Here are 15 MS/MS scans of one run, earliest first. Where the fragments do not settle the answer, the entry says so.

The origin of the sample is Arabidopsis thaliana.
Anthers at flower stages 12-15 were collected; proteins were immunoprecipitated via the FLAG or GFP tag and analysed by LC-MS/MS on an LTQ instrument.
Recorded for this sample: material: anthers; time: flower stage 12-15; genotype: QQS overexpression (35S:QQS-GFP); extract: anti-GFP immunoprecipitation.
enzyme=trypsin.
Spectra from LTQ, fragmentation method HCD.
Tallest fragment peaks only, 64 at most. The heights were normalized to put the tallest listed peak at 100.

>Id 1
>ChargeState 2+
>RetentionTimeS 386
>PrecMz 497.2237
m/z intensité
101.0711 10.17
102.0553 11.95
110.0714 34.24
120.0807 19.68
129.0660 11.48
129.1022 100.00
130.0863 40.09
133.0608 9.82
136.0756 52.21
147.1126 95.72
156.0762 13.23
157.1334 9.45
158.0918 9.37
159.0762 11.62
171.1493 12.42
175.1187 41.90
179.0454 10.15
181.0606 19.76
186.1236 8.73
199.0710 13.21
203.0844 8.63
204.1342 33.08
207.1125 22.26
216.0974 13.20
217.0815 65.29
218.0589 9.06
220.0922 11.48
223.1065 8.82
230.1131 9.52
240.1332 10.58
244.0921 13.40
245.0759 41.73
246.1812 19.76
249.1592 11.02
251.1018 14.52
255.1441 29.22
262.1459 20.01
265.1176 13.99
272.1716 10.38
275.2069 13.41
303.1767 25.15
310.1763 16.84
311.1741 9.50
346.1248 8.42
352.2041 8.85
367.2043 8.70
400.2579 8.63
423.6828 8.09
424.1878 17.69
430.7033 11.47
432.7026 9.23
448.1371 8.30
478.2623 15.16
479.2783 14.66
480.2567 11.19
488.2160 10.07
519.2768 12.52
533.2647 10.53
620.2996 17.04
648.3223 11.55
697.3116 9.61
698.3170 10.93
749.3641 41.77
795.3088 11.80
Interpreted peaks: 102.0553: imm E, 129.1022: y1-H2O, 130.0863: y1-NH3, 147.1126: y1, 217.0815: a2, 245.0759: b2, 275.2069: y2, 346.1248: b3, 430.7033: y7-H2O++, 488.2160: precursor-H2O++, 519.2768: y4, 648.3223: y5, 749.3641: y6
Candidate peptides:
* DETEDEKK [0.98]
Molecular formula: C39H64N10O20; Matched intensity: 38%; Cleavages seen: 5 of 7

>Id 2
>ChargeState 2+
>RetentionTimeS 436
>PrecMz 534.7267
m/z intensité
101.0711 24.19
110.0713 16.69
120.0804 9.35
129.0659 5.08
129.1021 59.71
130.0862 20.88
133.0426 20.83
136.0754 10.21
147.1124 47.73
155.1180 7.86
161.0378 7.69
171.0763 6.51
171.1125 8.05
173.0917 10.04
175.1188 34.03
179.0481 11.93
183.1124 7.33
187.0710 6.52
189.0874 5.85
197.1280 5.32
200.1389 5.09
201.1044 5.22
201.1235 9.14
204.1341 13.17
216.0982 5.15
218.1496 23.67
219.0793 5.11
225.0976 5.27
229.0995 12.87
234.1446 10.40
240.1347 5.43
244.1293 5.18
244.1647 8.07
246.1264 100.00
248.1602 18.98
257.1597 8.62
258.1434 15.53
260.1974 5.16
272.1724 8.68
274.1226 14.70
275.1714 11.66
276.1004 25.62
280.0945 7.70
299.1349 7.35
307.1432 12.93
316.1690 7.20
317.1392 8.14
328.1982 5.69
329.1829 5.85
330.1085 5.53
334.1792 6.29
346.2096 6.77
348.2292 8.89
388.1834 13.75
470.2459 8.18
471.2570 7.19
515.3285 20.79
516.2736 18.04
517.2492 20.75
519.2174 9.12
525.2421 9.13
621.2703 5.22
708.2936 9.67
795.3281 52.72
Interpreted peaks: 129.1021: y1-H2O, 130.0862: y1-NH3, 133.0426: a1, 147.1124: y1, 200.1389: y2-H2O, 201.1235: y2-NH3, 218.1496: y2, 246.1264: a2, 274.1226: b2, 621.2703: y5, 708.2936: y6, 795.3281: y7
Candidate peptides:
* C(cam)ISSC(cam)ENAK [0.99]
Molecular formula: C40H69N13O17S2; Matched intensity: 41%; Cleavages seen: 5 of 8

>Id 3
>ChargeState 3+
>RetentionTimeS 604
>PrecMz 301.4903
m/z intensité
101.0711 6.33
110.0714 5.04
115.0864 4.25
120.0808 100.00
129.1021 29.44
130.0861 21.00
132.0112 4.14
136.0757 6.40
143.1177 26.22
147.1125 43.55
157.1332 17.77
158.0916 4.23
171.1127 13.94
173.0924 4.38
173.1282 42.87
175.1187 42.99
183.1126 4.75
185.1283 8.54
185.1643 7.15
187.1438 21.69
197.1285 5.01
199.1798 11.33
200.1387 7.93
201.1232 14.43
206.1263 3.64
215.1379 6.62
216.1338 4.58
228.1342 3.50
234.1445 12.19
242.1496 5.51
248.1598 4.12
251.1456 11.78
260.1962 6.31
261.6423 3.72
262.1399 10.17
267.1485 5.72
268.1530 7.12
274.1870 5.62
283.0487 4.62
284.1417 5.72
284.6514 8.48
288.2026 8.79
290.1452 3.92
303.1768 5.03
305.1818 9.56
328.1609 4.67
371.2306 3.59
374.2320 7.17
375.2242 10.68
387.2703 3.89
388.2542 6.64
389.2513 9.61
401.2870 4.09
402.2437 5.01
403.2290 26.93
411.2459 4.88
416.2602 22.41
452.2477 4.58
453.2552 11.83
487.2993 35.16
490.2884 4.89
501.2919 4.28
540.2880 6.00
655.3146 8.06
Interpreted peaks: 110.0714: imm H, 120.0808: imm F, 158.0916: y1-NH3, 175.1187: y1, 206.1263: y3++, 261.6423: y4-H2O++, 274.1870: y2, 328.1609: y5++, 411.2459: y3, 540.2880: y4, 655.3146: y5
Candidate peptides:
* VFDEHVR selected as M+1 [0.80]

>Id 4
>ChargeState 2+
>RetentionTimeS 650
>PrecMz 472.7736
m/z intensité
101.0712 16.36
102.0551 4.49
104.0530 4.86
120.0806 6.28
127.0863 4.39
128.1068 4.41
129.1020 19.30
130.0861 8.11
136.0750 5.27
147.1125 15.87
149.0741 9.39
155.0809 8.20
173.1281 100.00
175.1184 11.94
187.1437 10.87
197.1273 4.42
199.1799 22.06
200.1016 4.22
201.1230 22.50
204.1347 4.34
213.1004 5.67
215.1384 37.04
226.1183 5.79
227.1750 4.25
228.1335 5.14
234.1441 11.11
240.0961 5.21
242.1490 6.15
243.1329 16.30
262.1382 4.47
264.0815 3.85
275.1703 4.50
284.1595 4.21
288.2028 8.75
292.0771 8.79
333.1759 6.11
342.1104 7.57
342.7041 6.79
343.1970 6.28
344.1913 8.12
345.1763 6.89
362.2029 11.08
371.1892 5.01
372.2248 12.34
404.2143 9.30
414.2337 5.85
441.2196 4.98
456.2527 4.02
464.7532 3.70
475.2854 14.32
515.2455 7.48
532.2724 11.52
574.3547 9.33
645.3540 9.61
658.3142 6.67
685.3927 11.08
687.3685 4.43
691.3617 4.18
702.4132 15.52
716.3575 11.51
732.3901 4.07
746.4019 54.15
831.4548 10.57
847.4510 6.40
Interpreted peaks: 101.0712: imm Q, 102.0551: imm E, 129.1020: y1-H2O, 130.0861: y1-NH3, 147.1125: y1, 215.1384: a2, 234.1441: y2, 243.1329: b2, 342.7041: y6-H2O++, 343.1970: a3, 344.1913: y3-H2O, 345.1763: y3-NH3, 362.2029: y3, 371.1892: b3, 475.2854: y4, 574.3547: y5, 685.3927: y6-NH3, 702.4132: y6, 831.4548: y7
Candidate peptides:
* IEQVIQSK [0.99]
Molecular formula: C41H73N11O14; Matched intensity: 33%; Cleavages seen: 7 of 7

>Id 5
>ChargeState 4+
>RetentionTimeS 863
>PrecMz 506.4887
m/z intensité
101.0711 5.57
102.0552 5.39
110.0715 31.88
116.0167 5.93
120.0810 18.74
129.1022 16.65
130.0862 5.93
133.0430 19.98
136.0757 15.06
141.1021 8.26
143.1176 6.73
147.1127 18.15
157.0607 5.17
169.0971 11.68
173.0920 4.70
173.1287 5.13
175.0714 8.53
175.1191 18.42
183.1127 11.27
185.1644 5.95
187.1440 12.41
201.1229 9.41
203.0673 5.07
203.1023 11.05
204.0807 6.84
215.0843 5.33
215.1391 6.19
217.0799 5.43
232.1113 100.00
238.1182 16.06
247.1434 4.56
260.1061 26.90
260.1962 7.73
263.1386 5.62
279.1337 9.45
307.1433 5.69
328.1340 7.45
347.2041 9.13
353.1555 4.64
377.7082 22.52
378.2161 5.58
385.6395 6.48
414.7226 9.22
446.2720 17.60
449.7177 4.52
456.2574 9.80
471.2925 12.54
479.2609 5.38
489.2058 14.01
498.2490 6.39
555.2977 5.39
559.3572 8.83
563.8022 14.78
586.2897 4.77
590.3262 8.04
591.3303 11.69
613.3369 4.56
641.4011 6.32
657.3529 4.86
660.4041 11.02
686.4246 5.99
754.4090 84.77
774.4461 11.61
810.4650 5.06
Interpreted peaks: 110.0715: imm H, 133.0430: a1, 175.1191: y1, 204.0807: a2, 347.2041: y3, 353.1555: int. HNT, 446.2720: y4, 456.2574: y8++, 559.3572: y5, 563.8022: y11++, 613.3369: y12++, 660.4041: y6, 774.4461: y7
Candidate peptides:
* C(cam)ADHGPC(cam)VSGAHNTIVTAR [0.99]
Molecular formula: C81H131N29O28S2; Matched intensity: 21%; Cleavages seen: 9 of 18

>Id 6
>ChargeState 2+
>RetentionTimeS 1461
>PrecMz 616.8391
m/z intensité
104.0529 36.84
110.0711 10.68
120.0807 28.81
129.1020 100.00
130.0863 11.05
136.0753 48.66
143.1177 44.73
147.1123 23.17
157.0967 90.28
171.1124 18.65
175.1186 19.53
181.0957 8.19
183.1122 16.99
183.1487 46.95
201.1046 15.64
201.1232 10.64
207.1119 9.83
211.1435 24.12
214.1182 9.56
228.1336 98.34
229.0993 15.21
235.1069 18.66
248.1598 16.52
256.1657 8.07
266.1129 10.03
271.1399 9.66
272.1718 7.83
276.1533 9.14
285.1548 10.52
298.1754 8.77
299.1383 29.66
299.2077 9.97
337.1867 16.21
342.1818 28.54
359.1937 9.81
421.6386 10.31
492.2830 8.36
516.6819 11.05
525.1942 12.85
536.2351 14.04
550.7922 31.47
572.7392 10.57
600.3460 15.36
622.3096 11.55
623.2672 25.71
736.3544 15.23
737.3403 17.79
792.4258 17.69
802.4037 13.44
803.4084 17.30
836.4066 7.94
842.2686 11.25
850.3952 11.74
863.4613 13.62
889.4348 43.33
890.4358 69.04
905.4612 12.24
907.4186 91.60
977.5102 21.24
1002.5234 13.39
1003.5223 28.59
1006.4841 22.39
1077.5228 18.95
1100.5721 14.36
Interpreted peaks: 104.0529: imm M, 129.1020: a2, 130.0863: y1-NH3, 147.1123: y1, 157.0967: b2, 248.1598: y2, 256.1657: b3, 271.1399: int. GVN, 285.1548: int. VNA, 492.2830: y4, 792.4258: y7, 863.4613: y8, 977.5102: y9
Candidate peptides:
* VGVNASNVMITK [0.99]
Molecular formula: C52H93N15O17S; Matched intensity: 25%; Cleavages seen: 7 of 11

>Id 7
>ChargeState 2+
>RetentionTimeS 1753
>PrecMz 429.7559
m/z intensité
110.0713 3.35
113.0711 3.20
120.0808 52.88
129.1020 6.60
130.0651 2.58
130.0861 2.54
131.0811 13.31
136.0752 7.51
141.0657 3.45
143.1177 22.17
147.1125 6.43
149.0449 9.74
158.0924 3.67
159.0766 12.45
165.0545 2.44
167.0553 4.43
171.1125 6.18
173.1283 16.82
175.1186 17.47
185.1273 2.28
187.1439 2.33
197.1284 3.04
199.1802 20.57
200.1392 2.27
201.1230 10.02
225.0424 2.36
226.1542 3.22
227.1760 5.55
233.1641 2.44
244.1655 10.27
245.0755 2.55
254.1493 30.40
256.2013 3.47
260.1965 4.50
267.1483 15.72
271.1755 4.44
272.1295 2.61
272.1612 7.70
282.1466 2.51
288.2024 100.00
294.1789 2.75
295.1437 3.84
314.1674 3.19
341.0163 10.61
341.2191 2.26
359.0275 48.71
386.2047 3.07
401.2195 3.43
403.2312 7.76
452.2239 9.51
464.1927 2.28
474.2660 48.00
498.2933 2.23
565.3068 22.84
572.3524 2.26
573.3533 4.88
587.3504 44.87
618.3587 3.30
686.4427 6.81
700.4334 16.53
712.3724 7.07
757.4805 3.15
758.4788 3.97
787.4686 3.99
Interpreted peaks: 131.0811: a2, 141.0657: b2-H2O, 158.0924: y1-NH3, 159.0766: b2, 173.1283: int. SL-CO, 175.1186: y1, 185.1273: int. IA, 199.1802: int. LI-CO, 201.1230: int. SL, 227.1760: int. LI, 244.1655: a3, 254.1493: b3-H2O, 271.1755: y2-NH3, 272.1612: b3, 288.2024: y2, 294.1789: y5++, 386.2047: y3-NH3, 403.2312: y3, 474.2660: y4, 587.3504: y5, 700.4334: y6, 787.4686: y7
Candidate peptides:
* ASLIADIR [0.99]
Molecular formula: C37H67N11O12; Matched intensity: 55%; Cleavages seen: 7 of 7

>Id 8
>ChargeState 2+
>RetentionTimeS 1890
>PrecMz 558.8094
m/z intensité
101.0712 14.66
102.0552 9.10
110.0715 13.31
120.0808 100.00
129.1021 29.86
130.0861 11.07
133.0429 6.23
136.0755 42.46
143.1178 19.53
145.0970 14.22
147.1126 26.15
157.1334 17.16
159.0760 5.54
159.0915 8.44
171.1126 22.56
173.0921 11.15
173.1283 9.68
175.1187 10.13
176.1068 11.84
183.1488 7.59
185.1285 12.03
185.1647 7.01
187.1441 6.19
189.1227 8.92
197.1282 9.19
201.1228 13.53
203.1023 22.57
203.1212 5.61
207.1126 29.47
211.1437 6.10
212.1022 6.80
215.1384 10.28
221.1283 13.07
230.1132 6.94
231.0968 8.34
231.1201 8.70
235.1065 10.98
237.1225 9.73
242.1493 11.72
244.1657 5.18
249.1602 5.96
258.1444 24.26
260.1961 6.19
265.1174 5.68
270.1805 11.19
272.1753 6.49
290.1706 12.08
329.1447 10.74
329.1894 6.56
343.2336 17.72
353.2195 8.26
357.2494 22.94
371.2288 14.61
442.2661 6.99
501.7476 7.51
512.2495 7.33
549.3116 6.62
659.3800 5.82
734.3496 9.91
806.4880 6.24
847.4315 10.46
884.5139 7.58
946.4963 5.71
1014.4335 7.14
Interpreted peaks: 129.1021: y1-H2O, 130.0861: y1-NH3, 133.0429: imm C(cam), 143.1178: a2, 147.1126: y1, 171.1126: b2, 231.1201: y5++, 270.1805: b3, 734.3496: y7, 847.4315: y8, 946.4963: y9
Candidate peptides:
* VAVLC(cam)LAAGDK [0.80]

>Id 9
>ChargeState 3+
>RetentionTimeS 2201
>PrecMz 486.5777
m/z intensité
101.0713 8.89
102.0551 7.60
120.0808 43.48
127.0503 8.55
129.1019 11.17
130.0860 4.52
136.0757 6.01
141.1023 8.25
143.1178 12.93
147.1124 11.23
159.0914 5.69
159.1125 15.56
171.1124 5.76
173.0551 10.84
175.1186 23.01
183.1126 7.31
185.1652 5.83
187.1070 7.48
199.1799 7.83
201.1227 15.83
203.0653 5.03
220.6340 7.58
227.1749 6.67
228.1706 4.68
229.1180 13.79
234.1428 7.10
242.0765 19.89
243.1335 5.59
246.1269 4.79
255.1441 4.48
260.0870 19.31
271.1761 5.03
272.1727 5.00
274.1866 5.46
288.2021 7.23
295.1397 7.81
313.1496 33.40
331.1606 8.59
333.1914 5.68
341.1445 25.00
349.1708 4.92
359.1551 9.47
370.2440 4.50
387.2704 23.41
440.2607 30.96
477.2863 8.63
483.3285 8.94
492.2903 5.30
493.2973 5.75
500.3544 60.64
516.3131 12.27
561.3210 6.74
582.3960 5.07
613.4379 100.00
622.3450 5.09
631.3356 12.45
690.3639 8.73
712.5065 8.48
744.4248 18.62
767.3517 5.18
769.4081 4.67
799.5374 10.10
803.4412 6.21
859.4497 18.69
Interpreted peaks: no ion series assigned
Candidate peptides: unknown

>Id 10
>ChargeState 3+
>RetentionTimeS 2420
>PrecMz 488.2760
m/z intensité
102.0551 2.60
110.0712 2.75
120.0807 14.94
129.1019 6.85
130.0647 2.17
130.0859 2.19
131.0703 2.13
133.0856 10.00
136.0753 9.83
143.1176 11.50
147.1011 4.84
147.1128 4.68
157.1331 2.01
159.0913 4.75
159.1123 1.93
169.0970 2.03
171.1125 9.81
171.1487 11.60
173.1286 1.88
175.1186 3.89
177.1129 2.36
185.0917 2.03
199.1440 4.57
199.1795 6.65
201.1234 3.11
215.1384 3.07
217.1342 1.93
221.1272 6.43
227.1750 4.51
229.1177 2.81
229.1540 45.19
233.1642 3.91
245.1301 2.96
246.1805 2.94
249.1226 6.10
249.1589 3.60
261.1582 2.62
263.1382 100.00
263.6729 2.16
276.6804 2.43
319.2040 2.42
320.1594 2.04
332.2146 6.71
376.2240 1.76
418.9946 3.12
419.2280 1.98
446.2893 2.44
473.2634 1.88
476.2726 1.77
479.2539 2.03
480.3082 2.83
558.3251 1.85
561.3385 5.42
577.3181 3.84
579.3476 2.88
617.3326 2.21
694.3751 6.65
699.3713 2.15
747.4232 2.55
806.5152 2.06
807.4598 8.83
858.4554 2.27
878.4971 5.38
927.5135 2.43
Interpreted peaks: 102.0551: imm E, 120.0807: imm F, 129.1019: y1-H2O, 130.0859: y1-NH3, 147.1128: y1, 171.1487: a2, 199.1440: b2, 229.1540: y2-NH3, 246.1805: y2, 320.1594: int. TFA, 419.2280: int. VTFA, 473.2634: y9++, 476.2726: y4, 577.3181: y5, 747.4232: y7, 927.5135: y9-H2O
Candidate peptides:
* VVTFAPTGLTTEVK [0.99]
Molecular formula: C67H111N15O21; Matched intensity: 28%; Cleavages seen: 7 of 13

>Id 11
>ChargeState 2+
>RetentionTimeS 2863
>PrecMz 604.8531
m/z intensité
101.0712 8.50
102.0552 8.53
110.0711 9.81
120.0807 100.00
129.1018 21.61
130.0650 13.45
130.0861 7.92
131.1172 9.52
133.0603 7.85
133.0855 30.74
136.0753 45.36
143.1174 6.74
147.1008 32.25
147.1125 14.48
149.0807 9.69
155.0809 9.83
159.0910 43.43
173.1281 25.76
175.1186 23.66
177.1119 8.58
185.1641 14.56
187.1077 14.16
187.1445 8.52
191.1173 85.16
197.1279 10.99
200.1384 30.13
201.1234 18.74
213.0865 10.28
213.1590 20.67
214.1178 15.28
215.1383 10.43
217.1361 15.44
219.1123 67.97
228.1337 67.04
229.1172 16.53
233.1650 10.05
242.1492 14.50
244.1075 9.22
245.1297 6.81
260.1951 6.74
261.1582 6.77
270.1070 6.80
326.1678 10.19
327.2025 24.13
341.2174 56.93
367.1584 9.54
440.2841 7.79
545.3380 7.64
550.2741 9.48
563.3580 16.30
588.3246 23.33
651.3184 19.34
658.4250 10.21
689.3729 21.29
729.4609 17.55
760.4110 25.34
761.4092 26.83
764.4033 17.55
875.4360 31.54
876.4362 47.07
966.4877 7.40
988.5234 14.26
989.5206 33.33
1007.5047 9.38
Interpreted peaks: 155.0809: b2, 175.1186: y1, 367.1584: b4, 545.3380: y5, 658.4250: y6, 729.4609: y7
Candidate peptides:
* PGPDIAIISLGR [0.85]
Molecular formula: C54H93N15O16; Matched intensity: 6%; Cleavages seen: 6 of 11

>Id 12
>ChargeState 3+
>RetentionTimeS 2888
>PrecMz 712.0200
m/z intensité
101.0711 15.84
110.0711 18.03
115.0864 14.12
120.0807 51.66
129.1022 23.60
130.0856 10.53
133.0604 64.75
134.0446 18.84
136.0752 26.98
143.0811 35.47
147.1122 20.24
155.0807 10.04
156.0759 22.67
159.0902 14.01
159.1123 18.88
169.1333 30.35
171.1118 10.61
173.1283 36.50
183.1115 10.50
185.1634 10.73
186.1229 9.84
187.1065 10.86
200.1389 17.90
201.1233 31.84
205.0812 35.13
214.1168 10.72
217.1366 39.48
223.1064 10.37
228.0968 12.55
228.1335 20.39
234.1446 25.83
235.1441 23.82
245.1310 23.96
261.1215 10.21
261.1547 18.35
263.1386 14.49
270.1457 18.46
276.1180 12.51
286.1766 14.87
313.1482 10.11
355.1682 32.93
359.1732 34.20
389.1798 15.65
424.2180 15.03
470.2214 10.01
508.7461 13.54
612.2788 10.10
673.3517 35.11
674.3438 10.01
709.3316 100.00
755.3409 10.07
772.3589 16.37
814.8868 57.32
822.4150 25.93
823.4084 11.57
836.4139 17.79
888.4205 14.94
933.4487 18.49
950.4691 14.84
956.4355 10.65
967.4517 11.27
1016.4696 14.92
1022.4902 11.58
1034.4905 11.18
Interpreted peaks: 110.0711: imm H, 120.0807: imm F, 129.1022: y1-H2O, 130.0856: y1-NH3, 136.0752: imm Y, 147.1122: y1, 159.0902: imm W, 173.1283: a2, 183.1115: b2-H2O, 201.1233: b2, 234.1446: y2, 270.1457: b3-H2O, 470.2214: int. PSVAD, 673.3517: y6, 814.8868: y14++, 836.4139: y7, 888.4205: y15++, 967.4517: y17++, 1022.4902: y8
Candidate peptides:
* LSSAFPSVADHWYPNDLSK [0.90]
Molecular formula: C98H140N24O30; Matched intensity: 33%; Cleavages seen: 8 of 18

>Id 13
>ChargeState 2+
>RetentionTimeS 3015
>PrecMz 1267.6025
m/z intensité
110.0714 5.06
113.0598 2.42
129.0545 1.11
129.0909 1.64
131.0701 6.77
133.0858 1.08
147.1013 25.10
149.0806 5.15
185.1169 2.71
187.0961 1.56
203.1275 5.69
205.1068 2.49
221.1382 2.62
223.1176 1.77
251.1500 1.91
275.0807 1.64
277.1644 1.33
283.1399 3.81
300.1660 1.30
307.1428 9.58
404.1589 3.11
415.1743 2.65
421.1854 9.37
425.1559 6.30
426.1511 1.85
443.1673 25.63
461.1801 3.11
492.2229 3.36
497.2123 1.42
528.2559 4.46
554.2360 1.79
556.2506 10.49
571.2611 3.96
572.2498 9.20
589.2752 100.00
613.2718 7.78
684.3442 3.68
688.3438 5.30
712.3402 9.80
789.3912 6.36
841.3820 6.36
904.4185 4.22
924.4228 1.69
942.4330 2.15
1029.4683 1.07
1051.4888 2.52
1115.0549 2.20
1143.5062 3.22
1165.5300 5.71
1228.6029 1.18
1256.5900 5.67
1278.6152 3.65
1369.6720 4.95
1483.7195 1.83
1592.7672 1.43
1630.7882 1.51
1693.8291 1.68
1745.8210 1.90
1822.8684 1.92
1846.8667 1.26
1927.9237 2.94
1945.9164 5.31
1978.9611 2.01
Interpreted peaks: 110.0714: imm H, 251.1500: int. HL, 275.0807: int. NC(cam), 283.1399: int. PAN, 307.1428: y2, 404.1589: y3-NH3, 415.1743: a3, 421.1854: y3, 425.1559: b3-H2O, 443.1673: b3, 492.2229: y4, 528.2559: a4, 556.2506: b4, 572.2498: y5-NH3, 589.2752: y5, 613.2718: b5, 684.3442: a6, 688.3438: y6, 712.3402: b6, 789.3912: y7, 841.3820: b7, 904.4185: y8, 924.4228: b8-H2O, 942.4330: b8, 1029.4683: b9, 1051.4888: y9, 1115.0549: y20++, 1143.5062: b10, 1165.5300: y10, 1228.6029: a11, 1256.5900: b11, 1278.6152: y11, 1369.6720: b12, 1483.7195: b13, 1592.7672: y14, 1630.7882: b14, 1693.8291: y15, 1745.8210: b15, 1822.8684: y16, 1846.8667: b16, 1927.9237: b17-H2O, 1945.9164: b17, 1978.9611: y18
Candidate peptides:
* SW(diox)HLGVETSNIINFDTVPANC(cam)K [0.90]
Molecular formula: C110H168N30O37S; Matched intensity: 80%; Cleavages seen: 19 of 21

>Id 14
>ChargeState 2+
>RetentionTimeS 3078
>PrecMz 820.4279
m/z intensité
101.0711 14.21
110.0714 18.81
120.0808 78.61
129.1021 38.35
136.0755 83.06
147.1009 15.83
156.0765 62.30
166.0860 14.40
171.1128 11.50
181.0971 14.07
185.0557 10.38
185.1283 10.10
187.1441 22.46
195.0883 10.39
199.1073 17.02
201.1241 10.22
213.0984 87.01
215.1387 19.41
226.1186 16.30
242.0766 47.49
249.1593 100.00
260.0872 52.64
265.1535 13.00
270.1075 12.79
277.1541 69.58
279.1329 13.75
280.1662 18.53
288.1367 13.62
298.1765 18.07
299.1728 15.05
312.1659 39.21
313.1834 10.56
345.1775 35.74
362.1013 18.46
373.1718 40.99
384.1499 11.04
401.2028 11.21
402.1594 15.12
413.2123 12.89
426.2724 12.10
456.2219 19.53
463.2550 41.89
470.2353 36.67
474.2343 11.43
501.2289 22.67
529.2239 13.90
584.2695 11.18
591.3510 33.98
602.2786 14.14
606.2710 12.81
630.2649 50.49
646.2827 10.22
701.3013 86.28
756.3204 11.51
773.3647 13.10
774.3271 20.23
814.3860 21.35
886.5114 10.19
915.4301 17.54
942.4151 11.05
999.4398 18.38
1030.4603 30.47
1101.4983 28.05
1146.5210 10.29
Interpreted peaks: 101.0711: imm Q, 120.0808: imm F, 136.0755: imm Y, 166.0860: y1, 249.1593: a2, 265.1535: y2, 277.1541: b2, 280.1662: int. PTV-H2O, 298.1765: int. PTV, 299.1728: int. VQA, 362.1013: int. MDD, 426.2724: int. KPTV, 463.2550: y4, 591.3510: y5
Candidate peptides:
* YLMDDVQALKPTVF [0.70]

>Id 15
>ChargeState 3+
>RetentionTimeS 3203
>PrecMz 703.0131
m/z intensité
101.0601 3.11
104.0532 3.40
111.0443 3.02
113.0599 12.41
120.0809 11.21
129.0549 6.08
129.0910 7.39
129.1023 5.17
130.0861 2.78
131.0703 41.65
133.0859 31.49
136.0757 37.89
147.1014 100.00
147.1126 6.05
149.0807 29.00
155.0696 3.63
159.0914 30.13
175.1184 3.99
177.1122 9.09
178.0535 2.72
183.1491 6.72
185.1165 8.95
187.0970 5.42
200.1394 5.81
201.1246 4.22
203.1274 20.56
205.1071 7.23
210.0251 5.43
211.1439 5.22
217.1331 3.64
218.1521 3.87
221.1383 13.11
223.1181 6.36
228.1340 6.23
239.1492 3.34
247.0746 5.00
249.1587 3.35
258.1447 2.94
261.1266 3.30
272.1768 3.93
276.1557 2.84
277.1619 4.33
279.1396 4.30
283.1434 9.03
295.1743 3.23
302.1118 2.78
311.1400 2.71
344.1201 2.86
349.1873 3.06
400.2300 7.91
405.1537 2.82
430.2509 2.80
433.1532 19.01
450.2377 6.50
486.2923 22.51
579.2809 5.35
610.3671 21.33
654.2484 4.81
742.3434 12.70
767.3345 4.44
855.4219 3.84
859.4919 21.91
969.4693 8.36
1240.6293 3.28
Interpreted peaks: 104.0532: imm M, 120.0809: imm F, 129.1023: y1-H2O, 130.0861: y1-NH3, 136.0757: imm Y, 147.1126: y1, 200.1394: y2-H2O, 201.1246: y2-NH3, 218.1521: y2, 258.1447: int. VGT, 283.1434: a2, 311.1400: b2, 344.1201: int. DNN, 349.1873: y3, 450.2377: y4, 579.2809: y5, 654.2484: b5, 742.3434: y6, 767.3345: b6, 855.4219: y7, 969.4693: y8, 1240.6293: y11
Candidate peptides:
* YFDNNLVGTINLYETMAK selected as M+1 [0.99]
Molecular formula: C95H144N22O30S; Matched intensity: 23%; Cleavages seen: 12 of 17